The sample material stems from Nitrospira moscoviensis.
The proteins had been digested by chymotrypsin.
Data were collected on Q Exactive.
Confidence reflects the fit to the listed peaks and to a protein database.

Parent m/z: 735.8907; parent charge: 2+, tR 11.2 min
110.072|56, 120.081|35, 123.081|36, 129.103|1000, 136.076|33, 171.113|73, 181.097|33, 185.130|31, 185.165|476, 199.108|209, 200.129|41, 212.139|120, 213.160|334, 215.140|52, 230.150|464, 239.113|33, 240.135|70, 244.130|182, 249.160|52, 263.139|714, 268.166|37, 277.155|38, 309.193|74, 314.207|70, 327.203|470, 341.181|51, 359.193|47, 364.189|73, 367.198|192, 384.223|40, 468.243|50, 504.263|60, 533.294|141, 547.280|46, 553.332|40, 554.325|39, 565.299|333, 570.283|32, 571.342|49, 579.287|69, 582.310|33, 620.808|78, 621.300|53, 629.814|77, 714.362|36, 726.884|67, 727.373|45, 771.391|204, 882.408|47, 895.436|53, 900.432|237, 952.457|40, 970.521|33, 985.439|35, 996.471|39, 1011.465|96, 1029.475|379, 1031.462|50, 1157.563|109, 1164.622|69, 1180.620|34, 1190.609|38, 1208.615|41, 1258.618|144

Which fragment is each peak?
263.139 y2+
364.189 y3+
714.362 y6+
771.391 y7+
900.432 y8+
1029.475 y9+
1157.563 y10+
579.287 y10++
1258.618 y11+
629.814 y11++
213.160 b2+
314.207 b3+
571.342 b5+
970.521 b9+
1011.465 y9-H2O+
570.283 y10-H2O++
620.808 y11-H2O++
621.300 y11-NH3++
553.332 b5-H2O+
554.325 b5-NH3+
185.165 a2+
726.884 precursor-H2O++
727.373 precursor-NH3++
171.113 int(TP-CO)
181.097 int(TP-H2O)
199.108 int(TP)
212.139 int(TK-H2O)
215.140 int(LT)
230.150 int(TK)
239.113 int(HT)
341.181 int(TKE-H2O)
359.193 int(TKE)
110.072 Imm-H
120.081 Imm-F

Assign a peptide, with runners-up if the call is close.
#1 VLTKEEGGRHTPF (prob. 0.99)

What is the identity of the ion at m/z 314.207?
The m/z 314.207 peak is b3+, meaning the first 3 residues (VLT), charge 1+.

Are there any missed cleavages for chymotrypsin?
The missed-cleavage count is 1, with no cut after L2.

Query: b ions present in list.
b2, b3, b5 and b9.